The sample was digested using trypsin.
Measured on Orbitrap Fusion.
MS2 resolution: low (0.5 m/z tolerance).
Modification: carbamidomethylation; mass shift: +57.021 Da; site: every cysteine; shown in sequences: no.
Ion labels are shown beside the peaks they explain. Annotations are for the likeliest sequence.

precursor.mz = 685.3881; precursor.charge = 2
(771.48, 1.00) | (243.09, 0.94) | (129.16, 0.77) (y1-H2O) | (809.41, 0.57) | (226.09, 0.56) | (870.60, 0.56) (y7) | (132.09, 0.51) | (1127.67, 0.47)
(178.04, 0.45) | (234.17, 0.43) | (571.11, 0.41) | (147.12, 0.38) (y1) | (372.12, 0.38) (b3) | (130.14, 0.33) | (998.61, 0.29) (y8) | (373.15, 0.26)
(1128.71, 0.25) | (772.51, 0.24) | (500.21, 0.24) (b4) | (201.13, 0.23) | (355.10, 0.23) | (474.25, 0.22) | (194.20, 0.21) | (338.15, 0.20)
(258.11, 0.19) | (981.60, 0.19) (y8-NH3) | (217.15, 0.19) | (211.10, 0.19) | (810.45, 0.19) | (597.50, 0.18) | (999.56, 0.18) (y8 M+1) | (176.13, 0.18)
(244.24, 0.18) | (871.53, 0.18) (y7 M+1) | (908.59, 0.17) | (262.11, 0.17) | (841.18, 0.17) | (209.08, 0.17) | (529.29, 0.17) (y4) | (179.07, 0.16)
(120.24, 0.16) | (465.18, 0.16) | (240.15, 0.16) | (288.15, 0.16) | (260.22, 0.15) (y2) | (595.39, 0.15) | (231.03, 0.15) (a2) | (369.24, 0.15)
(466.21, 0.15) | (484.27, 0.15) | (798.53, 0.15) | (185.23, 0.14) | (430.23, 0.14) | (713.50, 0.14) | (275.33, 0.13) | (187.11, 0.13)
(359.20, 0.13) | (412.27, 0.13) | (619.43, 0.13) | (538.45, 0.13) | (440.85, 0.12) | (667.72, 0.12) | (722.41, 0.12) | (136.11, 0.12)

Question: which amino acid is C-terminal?
Lysine (K)

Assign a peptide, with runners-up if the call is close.
EELKPDERIIK (confidence 0.95)